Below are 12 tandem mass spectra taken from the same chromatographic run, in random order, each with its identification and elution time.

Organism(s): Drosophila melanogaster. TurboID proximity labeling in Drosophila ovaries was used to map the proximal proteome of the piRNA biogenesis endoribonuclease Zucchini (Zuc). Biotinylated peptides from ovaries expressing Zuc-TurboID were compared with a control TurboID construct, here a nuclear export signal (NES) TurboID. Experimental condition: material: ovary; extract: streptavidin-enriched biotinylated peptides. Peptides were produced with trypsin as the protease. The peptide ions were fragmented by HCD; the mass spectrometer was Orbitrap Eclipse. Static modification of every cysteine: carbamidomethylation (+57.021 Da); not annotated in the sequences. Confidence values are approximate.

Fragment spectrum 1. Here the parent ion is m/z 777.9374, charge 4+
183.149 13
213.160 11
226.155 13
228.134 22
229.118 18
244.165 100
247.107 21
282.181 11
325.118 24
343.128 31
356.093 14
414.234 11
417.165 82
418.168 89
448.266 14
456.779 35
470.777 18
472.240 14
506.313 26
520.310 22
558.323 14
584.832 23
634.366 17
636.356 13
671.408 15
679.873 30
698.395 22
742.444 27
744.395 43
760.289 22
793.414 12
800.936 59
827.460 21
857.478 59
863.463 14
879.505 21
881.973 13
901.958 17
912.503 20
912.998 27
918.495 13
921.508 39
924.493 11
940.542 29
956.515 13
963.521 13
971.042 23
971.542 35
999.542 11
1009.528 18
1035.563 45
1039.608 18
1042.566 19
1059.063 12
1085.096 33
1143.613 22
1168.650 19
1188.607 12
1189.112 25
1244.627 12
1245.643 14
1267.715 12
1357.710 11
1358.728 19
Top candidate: KLDDKNLLVEVQLLESKTYHALSNLPK, very strong
Peak annotations:
183.149 13 ?
213.160 11 int(LV)
226.155 13 y2-H2O+
228.134 22 int(NL)
229.118 18 int(LD)
244.165 100 y2+
247.107 21 ?
282.181 11 ?
325.118 24 ?
343.128 31 ?
356.093 14 ?
414.234 11 b7++
417.165 82 ?
418.168 89 ?
448.266 14 ?
456.779 35 ?
470.777 18 b8++
472.240 14 b4+
506.313 26 ?
520.310 22 b9++
558.323 14 y5+
584.832 23 b10++
634.366 17 b11++
636.356 13 y11++
671.408 15 y6+
679.873 30 y12++
698.395 22 b12++
742.444 27 y7+
744.395 43 y13++
760.289 22 ?
793.414 12 ?
800.936 59 y14++
827.460 21 b7+
857.478 59 y15++
863.463 14 ?
879.505 21 y8+
881.973 13 ?
901.958 17 ?
912.503 20 y16-H2O++
912.998 27 y16-NH3++
918.495 13 ?
921.508 39 y16++
924.493 11 ?
940.542 29 b8+
956.515 13 y25+++
963.521 13 ?
971.042 23 y17++
971.542 35 y17++ isotope
999.542 11 ?
1009.528 18 ?
1035.563 45 y18++
1039.608 18 b9+
1042.566 19 y9+
1059.063 12 ?
1085.096 33 y19++
1143.613 22 y10+
1168.650 19 b10+
1188.607 12 ?
1189.112 25 ?
1244.627 12 ?
1245.643 14 ?
1267.715 12 b11+
1357.710 11 ?
1358.728 19 y12+
Retention time: 71.0 min

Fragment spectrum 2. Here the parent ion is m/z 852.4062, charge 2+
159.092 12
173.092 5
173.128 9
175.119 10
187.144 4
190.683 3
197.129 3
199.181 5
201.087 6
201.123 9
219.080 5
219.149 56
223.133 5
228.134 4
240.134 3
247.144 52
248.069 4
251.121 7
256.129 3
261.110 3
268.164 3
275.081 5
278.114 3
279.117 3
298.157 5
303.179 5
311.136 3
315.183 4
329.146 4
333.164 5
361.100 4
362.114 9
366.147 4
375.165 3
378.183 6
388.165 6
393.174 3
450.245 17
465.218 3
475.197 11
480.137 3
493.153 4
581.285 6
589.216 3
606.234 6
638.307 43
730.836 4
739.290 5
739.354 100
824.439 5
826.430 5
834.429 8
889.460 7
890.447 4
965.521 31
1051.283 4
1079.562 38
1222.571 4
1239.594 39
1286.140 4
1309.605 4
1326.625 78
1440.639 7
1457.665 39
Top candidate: VFMSCNLITGMFQR, very strong
Peak annotations:
159.092 12 ?
173.092 5 ?
173.128 9 ?
175.119 10 y1+
187.144 4 ?
190.683 3 ?
197.129 3 ?
199.181 5 ?
201.087 6 ?
201.123 9 ?
219.080 5 int(MS)
219.149 56 a2+
223.133 5 ?
228.134 4 int(NL)
240.134 3 ?
247.144 52 b2+
248.069 4 int(SC)
251.121 7 int(FM-CO)
256.129 3 ?
261.110 3 ?
268.164 3 ?
275.081 5 int(CN)
278.114 3 ?
279.117 3 int(FM)
298.157 5 ?
303.179 5 y2+
311.136 3 ?
315.183 4 ?
329.146 4 ?
333.164 5 ?
361.100 4 ?
362.114 9 int(SCN)
366.147 4 int(FMS)
375.165 3 ?
378.183 6 b3+
388.165 6 int(CNL)
393.174 3 ?
450.245 17 y3+
465.218 3 b4+
475.197 11 int(SCNL)
480.137 3 ?
493.153 4 int(MSCN)
581.285 6 y4+
589.216 3 ?
606.234 6 ?
638.307 43 y5+
730.836 4 ?
739.290 5 b6+
739.354 100 y6+
824.439 5 ?
826.430 5 ?
834.429 8 y7-H2O+
889.460 7 ?
890.447 4 ?
965.521 31 y8+
1051.283 4 ?
1079.562 38 y9+
1222.571 4 y10-NH3+
1239.594 39 y10+
1286.140 4 ?
1309.605 4 y11-NH3+
1326.625 78 y11+
1440.639 7 y12-NH3+
1457.665 39 y12+
Retention time: 62.4 min

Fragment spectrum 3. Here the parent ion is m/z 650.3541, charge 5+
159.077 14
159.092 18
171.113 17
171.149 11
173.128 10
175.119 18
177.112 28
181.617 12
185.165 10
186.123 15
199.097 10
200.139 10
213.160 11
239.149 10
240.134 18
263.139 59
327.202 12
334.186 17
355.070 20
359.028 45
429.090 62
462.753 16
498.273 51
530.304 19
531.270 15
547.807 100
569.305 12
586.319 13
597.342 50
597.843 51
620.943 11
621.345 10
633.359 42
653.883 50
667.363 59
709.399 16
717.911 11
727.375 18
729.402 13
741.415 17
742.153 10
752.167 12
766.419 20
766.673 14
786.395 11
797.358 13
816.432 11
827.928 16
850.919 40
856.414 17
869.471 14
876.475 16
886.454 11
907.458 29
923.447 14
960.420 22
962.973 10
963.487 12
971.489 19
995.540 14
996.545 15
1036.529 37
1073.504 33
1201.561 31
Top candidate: GEGFRSYYIQKIEELQLVVAEKHQNLR, strong
Peak annotations:
159.077 14 a2+
159.092 18 ?
171.113 17 int(VA)
171.149 11 ?
173.128 10 ?
175.119 18 y1+
177.112 28 ?
181.617 12 ?
185.165 10 int(LV-CO)
186.123 15 ?
199.097 10 ?
200.139 10 ?
213.160 11 int(LV)
239.149 10 ?
240.134 18 ?
263.139 59 ?
327.202 12 ?
334.186 17 y5++
355.070 20 ?
359.028 45 ?
429.090 62 ?
462.753 16 y7++
498.273 51 y8++
530.304 19 y4+
531.270 15 ?
547.807 100 y9++
569.305 12 ?
586.319 13 ?
597.342 50 y10++
597.843 51 y10++ isotope
620.943 11 ?
621.345 10 ?
633.359 42 ?
653.883 50 y11++
667.363 59 y5+
709.399 16 y12-NH3++
717.911 11 y12++
727.375 18 ?
729.402 13 ?
741.415 17 ?
742.153 10 ?
752.167 12 ?
766.419 20 ?
766.673 14 ?
786.395 11 b13++
797.358 13 b7+
816.432 11 ?
827.928 16 ?
850.919 40 b14++
856.414 17 ?
869.471 14 ?
876.475 16 ?
886.454 11 ?
907.458 29 b15++
923.447 14 ?
960.420 22 b8+
962.973 10 b16-NH3++
963.487 12 ?
971.489 19 b16++
995.540 14 y8+
996.545 15 y8+ isotope
1036.529 37 ?
1073.504 33 b9+
1201.561 31 b10+
Retention time: 46.2 min

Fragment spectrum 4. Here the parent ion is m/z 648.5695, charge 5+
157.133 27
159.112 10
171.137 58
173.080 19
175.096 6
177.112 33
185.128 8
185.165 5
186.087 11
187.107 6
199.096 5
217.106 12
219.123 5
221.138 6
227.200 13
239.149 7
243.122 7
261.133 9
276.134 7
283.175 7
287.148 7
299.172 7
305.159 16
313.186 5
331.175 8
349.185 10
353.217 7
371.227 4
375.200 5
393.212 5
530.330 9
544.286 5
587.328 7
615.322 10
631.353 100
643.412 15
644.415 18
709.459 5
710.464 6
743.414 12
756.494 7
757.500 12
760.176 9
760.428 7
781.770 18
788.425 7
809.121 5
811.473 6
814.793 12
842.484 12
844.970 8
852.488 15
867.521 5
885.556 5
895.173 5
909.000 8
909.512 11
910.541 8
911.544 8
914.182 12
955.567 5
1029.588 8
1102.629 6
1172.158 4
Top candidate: ALQSVGQIVGEVLKQLTEDKFIVKATNGPR, very strong
Peak annotations:
157.133 27 a2+
159.112 10 ?
171.137 58 ?
173.080 19 ?
175.096 6 ?
177.112 33 ?
185.128 8 b2+
185.165 5 ?
186.087 11 ?
187.107 6 ?
199.096 5 ?
217.106 12 ?
219.123 5 ?
221.138 6 ?
227.200 13 ?
239.149 7 ?
243.122 7 ?
261.133 9 ?
276.134 7 ?
283.175 7 ?
287.148 7 ?
299.172 7 int(GQI)
305.159 16 ?
313.186 5 b3+
331.175 8 ?
349.185 10 ?
353.217 7 ?
371.227 4 ?
375.200 5 ?
393.212 5 ?
530.330 9 ?
544.286 5 y5+
587.328 7 ?
615.322 10 y6+
631.353 100 ?
643.412 15 ?
644.415 18 ?
709.459 5 ?
710.464 6 ?
743.414 12 y7+
756.494 7 ?
757.500 12 ?
760.176 9 ?
760.428 7 ?
781.770 18 y21+++
788.425 7 y14++
809.121 5 ?
811.473 6 ?
814.793 12 y22+++
842.484 12 y8+
844.970 8 y15++
852.488 15 y23+++
867.521 5 ?
885.556 5 ?
895.173 5 y24+++
909.000 8 y16++
909.512 11 ?
910.541 8 ?
911.544 8 ?
914.182 12 y25+++
955.567 5 y9+
1029.588 8 y18++
1102.629 6 y10+
1172.158 4 y21++
Retention time: 93.4 min

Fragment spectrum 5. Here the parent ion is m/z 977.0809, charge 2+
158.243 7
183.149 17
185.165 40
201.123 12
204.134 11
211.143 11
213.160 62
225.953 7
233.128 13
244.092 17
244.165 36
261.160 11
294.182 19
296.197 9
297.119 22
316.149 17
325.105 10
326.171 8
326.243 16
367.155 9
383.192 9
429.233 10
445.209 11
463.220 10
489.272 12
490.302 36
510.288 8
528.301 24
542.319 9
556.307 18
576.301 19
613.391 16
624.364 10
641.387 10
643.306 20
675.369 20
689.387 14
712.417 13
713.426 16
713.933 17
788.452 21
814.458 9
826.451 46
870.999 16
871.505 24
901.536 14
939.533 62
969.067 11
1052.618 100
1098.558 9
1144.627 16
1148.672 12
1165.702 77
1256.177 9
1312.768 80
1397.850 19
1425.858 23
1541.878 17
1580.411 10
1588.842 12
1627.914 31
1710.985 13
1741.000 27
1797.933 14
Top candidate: LVLSDLFIIINRPNTPK, very strong
Peak annotations:
158.243 7 ?
183.149 17 ?
185.165 40 a2+
201.123 12 int(LS)
204.134 11 ?
211.143 11 ?
213.160 62 b2+
225.953 7 ?
233.128 13 ?
244.092 17 ?
244.165 36 y2+
261.160 11 int(LF)
294.182 19 ?
296.197 9 ?
297.119 22 ?
316.149 17 int(LSD)
325.105 10 ?
326.171 8 ?
326.243 16 b3+
367.155 9 ?
383.192 9 ?
429.233 10 int(LSDL)
445.209 11 ?
463.220 10 int(SDLF)
489.272 12 int(DLFI)
490.302 36 ?
510.288 8 b5-H2O+
528.301 24 b5+
542.319 9 ?
556.307 18 y5+
576.301 19 ?
613.391 16 a6+
624.364 10 ?
641.387 10 b6+
643.306 20 ?
675.369 20 ?
689.387 14 ?
712.417 13 ?
713.426 16 y12++
713.933 17 y12++ isotope
788.452 21 b7+
814.458 9 y14++
826.451 46 y7+
870.999 16 y15++
871.505 24 y15++ isotope
901.536 14 b8+
939.533 62 y8+
969.067 11 ?
1052.618 100 y9+
1098.558 9 ?
1144.627 16 ?
1148.672 12 y10-NH3+
1165.702 77 y10+
1256.177 9 ?
1312.768 80 y11+
1397.850 19 b12+
1425.858 23 y12+
1541.878 17 ?
1580.411 10 ?
1588.842 12 ?
1627.914 31 y14+
1710.985 13 ?
1741.000 27 y15+
1797.933 14 ?
Retention time: 74.4 min

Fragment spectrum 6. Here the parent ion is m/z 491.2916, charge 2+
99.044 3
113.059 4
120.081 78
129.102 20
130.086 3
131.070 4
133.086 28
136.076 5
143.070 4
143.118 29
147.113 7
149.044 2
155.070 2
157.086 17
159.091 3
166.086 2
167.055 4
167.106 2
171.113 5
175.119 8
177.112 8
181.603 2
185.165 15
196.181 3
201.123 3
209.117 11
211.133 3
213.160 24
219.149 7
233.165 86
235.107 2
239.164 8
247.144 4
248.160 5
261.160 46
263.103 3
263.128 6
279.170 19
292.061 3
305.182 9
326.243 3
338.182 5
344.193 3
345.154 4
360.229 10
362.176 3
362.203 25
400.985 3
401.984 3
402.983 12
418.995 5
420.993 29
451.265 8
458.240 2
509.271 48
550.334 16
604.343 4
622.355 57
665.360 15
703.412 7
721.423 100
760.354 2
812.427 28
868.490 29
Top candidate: LFVLFGGTK, very strong
Peak annotations:
99.044 3 ?
113.059 4 ?
120.081 78 imm F
129.102 20 y1-H2O+
130.086 3 y1-NH3+
131.070 4 ?
133.086 28 ?
136.076 5 ?
143.070 4 ?
143.118 29 ?
147.113 7 y1+
149.044 2 ?
155.070 2 ?
157.086 17 ?
159.091 3 ?
166.086 2 ?
167.055 4 ?
167.106 2 ?
171.113 5 ?
175.119 8 ?
177.112 8 ?
181.603 2 y4++
185.165 15 int(VL-CO)
196.181 3 ?
201.123 3 ?
209.117 11 ?
211.133 3 ?
213.160 24 int(VL)
219.149 7 int(FV-CO)
233.165 86 a2+
235.107 2 ?
239.164 8 ?
247.144 4 int(FV)
248.160 5 y2+
261.160 46 b2+
263.103 3 ?
263.128 6 ?
279.170 19 ?
292.061 3 ?
305.182 9 y3+
326.243 3 ?
338.182 5 ?
344.193 3 y4-H2O+
345.154 4 ?
360.229 10 b3+
362.176 3 ?
362.203 25 y4+
400.985 3 ?
401.984 3 ?
402.983 12 ?
418.995 5 ?
420.993 29 ?
451.265 8 ?
458.240 2 ?
509.271 48 y5+
550.334 16 ?
604.343 4 y6-H2O+
622.355 57 y6+
665.360 15 ?
703.412 7 y7-H2O+
721.423 100 y7+
760.354 2 ?
812.427 28 ?
868.490 29 y8+
Retention time: 52.6 min

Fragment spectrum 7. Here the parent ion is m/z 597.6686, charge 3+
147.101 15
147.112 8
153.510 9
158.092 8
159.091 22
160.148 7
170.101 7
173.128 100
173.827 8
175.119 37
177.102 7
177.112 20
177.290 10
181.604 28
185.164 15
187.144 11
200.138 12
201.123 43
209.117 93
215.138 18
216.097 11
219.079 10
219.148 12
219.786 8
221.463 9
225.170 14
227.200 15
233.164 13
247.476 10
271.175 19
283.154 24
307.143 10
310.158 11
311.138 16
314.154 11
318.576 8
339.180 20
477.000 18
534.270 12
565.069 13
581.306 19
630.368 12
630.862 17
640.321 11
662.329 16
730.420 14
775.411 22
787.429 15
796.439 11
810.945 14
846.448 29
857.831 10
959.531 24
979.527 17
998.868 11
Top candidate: SLMSIATKIAIQLNCK, very strong
Peak annotations:
147.101 15 ?
147.112 8 y1+
153.510 9 ?
158.092 8 ?
159.091 22 ?
160.148 7 ?
170.101 7 ?
173.128 100 a2+
173.827 8 ?
175.119 37 ?
177.102 7 ?
177.112 20 ?
177.290 10 ?
181.604 28 ?
185.164 15 ?
187.144 11 ?
200.138 12 ?
201.123 43 b2+
209.117 93 ?
215.138 18 ?
216.097 11 ?
219.079 10 ?
219.148 12 ?
219.786 8 ?
221.463 9 ?
225.170 14 ?
227.200 15 ?
233.164 13 ?
247.476 10 ?
271.175 19 ?
283.154 24 ?
307.143 10 y2+
310.158 11 ?
311.138 16 ?
314.154 11 b3-H2O+
318.576 8 ?
339.180 20 ?
477.000 18 ?
534.270 12 y4+
565.069 13 ?
581.306 19 ?
630.368 12 ?
630.862 17 ?
640.321 11 ?
662.329 16 y5+
730.420 14 y13++
775.411 22 y6+
787.429 15 y14-NH3++
796.439 11 ?
810.945 14 ?
846.448 29 y7+
857.831 10 ?
959.531 24 y8+
979.527 17 ?
998.868 11 ?
Retention time: 61.6 min

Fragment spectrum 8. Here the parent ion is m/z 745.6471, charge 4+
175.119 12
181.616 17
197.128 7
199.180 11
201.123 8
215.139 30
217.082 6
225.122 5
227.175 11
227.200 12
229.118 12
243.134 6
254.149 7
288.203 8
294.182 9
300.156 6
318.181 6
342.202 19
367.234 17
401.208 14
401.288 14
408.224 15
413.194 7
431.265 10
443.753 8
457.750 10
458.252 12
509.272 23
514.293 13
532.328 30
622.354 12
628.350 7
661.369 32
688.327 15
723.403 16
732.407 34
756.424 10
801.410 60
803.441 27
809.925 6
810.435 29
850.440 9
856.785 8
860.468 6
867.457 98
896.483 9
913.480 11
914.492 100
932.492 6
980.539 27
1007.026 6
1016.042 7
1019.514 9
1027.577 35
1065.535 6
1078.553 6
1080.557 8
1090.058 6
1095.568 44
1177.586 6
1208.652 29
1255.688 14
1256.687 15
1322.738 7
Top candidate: ELGITESFAVKRQVLMSASEAAEMILR, very strong
Peak annotations:
175.119 12 y1+
181.616 17 ?
197.128 7 ?
199.180 11 ?
201.123 8 ?
215.139 30 a2+
217.082 6 ?
225.122 5 b2-H2O+
227.175 11 ?
227.200 12 ?
229.118 12 ?
243.134 6 b2+
254.149 7 ?
288.203 8 y2+
294.182 9 ?
300.156 6 b3+
318.181 6 int(FAV)
342.202 19 ?
367.234 17 ?
401.208 14 ?
401.288 14 y3+
408.224 15 ?
413.194 7 ?
431.265 10 ?
443.753 8 ?
457.750 10 ?
458.252 12 ?
509.272 23 ?
514.293 13 b5+
532.328 30 y4+
622.354 12 ?
628.350 7 ?
661.369 32 y5+
688.327 15 ?
723.403 16 ?
732.407 34 y6+
756.424 10 ?
801.410 60 ?
803.441 27 y7+
809.925 6 ?
810.435 29 ?
850.440 9 ?
856.785 8 ?
860.468 6 ?
867.457 98 ?
896.483 9 ?
913.480 11 ?
914.492 100 ?
932.492 6 y8+
980.539 27 ?
1007.026 6 ?
1016.042 7 b19-NH3++
1019.514 9 y9+
1027.577 35 ?
1065.535 6 ?
1078.553 6 ?
1080.557 8 b20-NH3++
1090.058 6 ?
1095.568 44 ?
1177.586 6 y11+
1208.652 29 ?
1255.688 14 ?
1256.687 15 ?
1322.738 7 ?
Likely interfering peptide: SAKAASGDLIIIDLGSTLTNFK/3 at m/z 745.75, with y2+ 294.182, y3+ 408.224, y4+ 509.272, y5+ 622.354, b8+ 688.327, y6+ 723.403, b9+ 801.410, y7+ 810.435, y8+ 867.457, b10+ 914.492, y9+ 980.539, b11+ 1027.577, y10+ 1095.568, y11+ 1208.652, b13+ 1255.688
Retention time: 73.3 min

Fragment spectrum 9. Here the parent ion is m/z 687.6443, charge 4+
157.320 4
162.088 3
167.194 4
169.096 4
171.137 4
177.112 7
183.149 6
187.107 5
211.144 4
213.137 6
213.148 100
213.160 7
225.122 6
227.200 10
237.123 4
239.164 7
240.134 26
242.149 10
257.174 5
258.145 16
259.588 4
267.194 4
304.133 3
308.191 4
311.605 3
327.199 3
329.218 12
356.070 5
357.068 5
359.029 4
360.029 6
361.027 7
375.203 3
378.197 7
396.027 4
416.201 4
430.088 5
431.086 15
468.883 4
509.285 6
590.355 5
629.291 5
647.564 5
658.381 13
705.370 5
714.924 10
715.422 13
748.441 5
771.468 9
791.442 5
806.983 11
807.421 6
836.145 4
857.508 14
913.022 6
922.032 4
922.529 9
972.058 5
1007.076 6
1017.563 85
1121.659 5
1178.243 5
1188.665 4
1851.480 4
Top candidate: LQTYKTAVETAILLLRIDDIVSGSK, very strong
Peak annotations:
157.320 4 ?
162.088 3 ?
167.194 4 ?
169.096 4 ?
171.137 4 ?
177.112 7 ?
183.149 6 ?
187.107 5 ?
211.144 4 ?
213.137 6 ?
213.148 100 ?
213.160 7 ?
225.122 6 b2-NH3+
227.200 10 ?
237.123 4 ?
239.164 7 ?
240.134 26 ?
242.149 10 b2+
257.174 5 ?
258.145 16 ?
259.588 4 ?
267.194 4 ?
304.133 3 ?
308.191 4 ?
311.605 3 ?
327.199 3 ?
329.218 12 ?
356.070 5 ?
357.068 5 ?
359.029 4 ?
360.029 6 ?
361.027 7 ?
375.203 3 ?
378.197 7 y4+
396.027 4 ?
416.201 4 ?
430.088 5 ?
431.086 15 ?
468.883 4 ?
509.285 6 ?
590.355 5 y6+
629.291 5 ?
647.564 5 ?
658.381 13 y12++
705.370 5 y7+
714.924 10 y13++
715.422 13 y13++ isotope
748.441 5 ?
771.468 9 y14++
791.442 5 ?
806.983 11 y15++
807.421 6 ?
836.145 4 y23+++
857.508 14 y16++
913.022 6 y17-H2O++
922.032 4 y17++
922.529 9 ?
972.058 5 ?
1007.076 6 y19++
1017.563 85 ?
1121.659 5 y21++
1178.243 5 ?
1188.665 4 ?
1851.480 4 ?
Retention time: 82.0 min

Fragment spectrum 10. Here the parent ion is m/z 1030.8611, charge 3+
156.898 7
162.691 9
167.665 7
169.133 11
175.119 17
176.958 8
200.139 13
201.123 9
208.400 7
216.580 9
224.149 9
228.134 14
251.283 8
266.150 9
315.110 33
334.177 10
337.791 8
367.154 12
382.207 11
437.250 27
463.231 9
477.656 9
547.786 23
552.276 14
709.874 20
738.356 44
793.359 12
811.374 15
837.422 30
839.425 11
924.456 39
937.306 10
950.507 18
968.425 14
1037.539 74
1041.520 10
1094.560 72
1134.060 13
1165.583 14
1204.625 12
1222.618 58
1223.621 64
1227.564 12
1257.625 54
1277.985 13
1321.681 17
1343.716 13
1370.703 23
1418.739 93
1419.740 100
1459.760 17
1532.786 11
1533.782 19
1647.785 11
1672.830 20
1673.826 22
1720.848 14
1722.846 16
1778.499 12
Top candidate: RQDYFTLLGYISTNPVGQSLVWDYVR, very strong
Peak annotations:
156.898 7 ?
162.691 9 ?
167.665 7 ?
169.133 11 ?
175.119 17 y1+
176.958 8 ?
200.139 13 ?
201.123 9 int(IS)
208.400 7 ?
216.580 9 ?
224.149 9 ?
228.134 14 ?
251.283 8 ?
266.150 9 ?
315.110 33 ?
334.177 10 int(LGY)
337.791 8 ?
367.154 12 ?
382.207 11 int(PVGQ)
437.250 27 y3+
463.231 9 ?
477.656 9 ?
547.786 23 b9++
552.276 14 y4+
709.874 20 y12++
738.356 44 y5+
793.359 12 b6-H2O+
811.374 15 b6+
837.422 30 y6+
839.425 11 ?
924.456 39 b7+
937.306 10 ?
950.507 18 y7+
968.425 14 ?
1037.539 74 b8+
1041.520 10 ?
1094.560 72 b9+
1134.060 13 ?
1165.583 14 ?
1204.625 12 ?
1222.618 58 y10+
1223.621 64 y10+ isotope
1227.564 12 ?
1257.625 54 b10+
1277.985 13 ?
1321.681 17 y11+
1343.716 13 ?
1370.703 23 b11+
1418.739 93 y12+
1419.740 100 y12+ isotope
1459.760 17 ?
1532.786 11 y13+
1533.782 19 y13+ isotope
1647.785 11 ?
1672.830 20 b14+
1673.826 22 b14+ isotope
1720.848 14 y15+
1722.846 16 ?
1778.499 12 ?
Retention time: 82.7 min

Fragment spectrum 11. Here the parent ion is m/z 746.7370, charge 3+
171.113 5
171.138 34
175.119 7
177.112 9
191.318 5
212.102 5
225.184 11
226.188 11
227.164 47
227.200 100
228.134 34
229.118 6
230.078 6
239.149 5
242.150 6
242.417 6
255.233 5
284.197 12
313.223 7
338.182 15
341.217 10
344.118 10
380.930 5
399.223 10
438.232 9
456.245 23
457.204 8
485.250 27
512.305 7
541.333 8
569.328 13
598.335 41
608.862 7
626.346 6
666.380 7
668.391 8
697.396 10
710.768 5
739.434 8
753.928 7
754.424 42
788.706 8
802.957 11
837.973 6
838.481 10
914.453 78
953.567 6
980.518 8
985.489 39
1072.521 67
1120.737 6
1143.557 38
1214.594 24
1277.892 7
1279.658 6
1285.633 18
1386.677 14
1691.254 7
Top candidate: GGLIDIVALTAAASACGVLFYR, very strong
Peak annotations:
171.113 5 int(GL)
171.138 34 ?
175.119 7 y1+
177.112 9 ?
191.318 5 ?
212.102 5 ?
225.184 11 ?
226.188 11 ?
227.164 47 ?
227.200 100 ?
228.134 34 b3+
229.118 6 int(ID)
230.078 6 ?
239.149 5 ?
242.150 6 ?
242.417 6 ?
255.233 5 ?
284.197 12 int(GLI)
313.223 7 a4+
338.182 15 y2+
341.217 10 b4+
344.118 10 ?
380.930 5 ?
399.223 10 int(GLID)
438.232 9 b5-H2O+
456.245 23 b5+
457.204 8 ?
485.250 27 y3+
512.305 7 ?
541.333 8 a6+
569.328 13 b6+
598.335 41 y4+
608.862 7 ?
626.346 6 ?
666.380 7 ?
668.391 8 b7+
697.396 10 y5+
710.768 5 ?
739.434 8 b8+
753.928 7 ?
754.424 42 y6+
788.706 8 ?
802.957 11 ?
837.973 6 ?
838.481 10 ?
914.453 78 y7+
953.567 6 b10+
980.518 8 ?
985.489 39 y8+
1072.521 67 y9+
1120.737 6 ?
1143.557 38 y10+
1214.594 24 y11+
1277.892 7 ?
1279.658 6 ?
1285.633 18 y12+
1386.677 14 y13+
1691.254 7 ?
Retention time: 95.3 min

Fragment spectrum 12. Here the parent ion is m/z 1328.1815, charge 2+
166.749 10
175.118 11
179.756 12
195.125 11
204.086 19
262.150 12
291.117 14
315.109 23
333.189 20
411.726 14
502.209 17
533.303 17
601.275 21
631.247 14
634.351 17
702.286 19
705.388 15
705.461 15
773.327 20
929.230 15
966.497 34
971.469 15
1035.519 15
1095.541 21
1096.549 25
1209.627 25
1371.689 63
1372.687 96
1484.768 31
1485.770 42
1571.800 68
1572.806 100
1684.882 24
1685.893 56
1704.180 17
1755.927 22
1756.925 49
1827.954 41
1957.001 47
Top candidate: VVAGGGCVEAALSIYLENFATSLASR, very strong
Peak annotations:
166.749 10 ?
175.118 11 y1+
179.756 12 ?
195.125 11 ?
204.086 19 ?
262.150 12 y2+
291.117 14 ?
315.109 23 ?
333.189 20 y3+
411.726 14 ?
502.209 17 ?
533.303 17 y5+
601.275 21 b7+
631.247 14 ?
634.351 17 y6+
702.286 19 ?
705.388 15 y7+
705.461 15 ?
773.327 20 ?
929.230 15 ?
966.497 34 y9+
971.469 15 ?
1035.519 15 ?
1095.541 21 y10+
1096.549 25 y10+ isotope
1209.627 25 ?
1371.689 63 y12+
1372.687 96 y12+ isotope
1484.768 31 y13+
1485.770 42 y13+ isotope
1571.800 68 y14+
1572.806 100 y14+ isotope
1684.882 24 y15+
1685.893 56 ?
1704.180 17 ?
1755.927 22 y16+
1756.925 49 ?
1827.954 41 ?
1957.001 47 ?
Retention time: 93.7 min